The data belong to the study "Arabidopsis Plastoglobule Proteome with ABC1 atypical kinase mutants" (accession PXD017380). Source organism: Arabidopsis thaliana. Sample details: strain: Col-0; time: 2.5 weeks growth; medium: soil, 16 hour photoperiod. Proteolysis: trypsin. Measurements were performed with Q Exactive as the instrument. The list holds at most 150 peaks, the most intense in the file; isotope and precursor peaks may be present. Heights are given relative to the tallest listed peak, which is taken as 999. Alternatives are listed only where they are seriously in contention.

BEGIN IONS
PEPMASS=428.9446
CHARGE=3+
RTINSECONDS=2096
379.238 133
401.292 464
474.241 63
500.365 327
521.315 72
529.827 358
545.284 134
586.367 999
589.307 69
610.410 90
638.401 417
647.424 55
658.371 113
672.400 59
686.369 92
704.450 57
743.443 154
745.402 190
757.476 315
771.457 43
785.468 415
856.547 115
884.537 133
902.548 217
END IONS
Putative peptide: ILRPTGFVIIR, 0.99
Modifications: none; Chemical formula: C61H105N17O13; Theoretical neutral mass: 1283.8078 Da; Backbone bonds with an ion: 7 of 10; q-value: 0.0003; From protein: Probable methyltransferase PMT8 (At1g04430, Q940J9); Residues: 551-561; Residues whose order the peaks leave open: P4-T5, I9-R11
Identified fragments: 401.292 is y3, 500.365 is y4, 521.315 is y9-NH3^2, 529.827 is y9^2, 586.367 is y10^2, 638.401 is b6, 647.424 is y5, 704.450 is y6, 757.476 is a7, 785.468 is b7, 856.547 is a8, 884.537 is b8, 902.548 is y8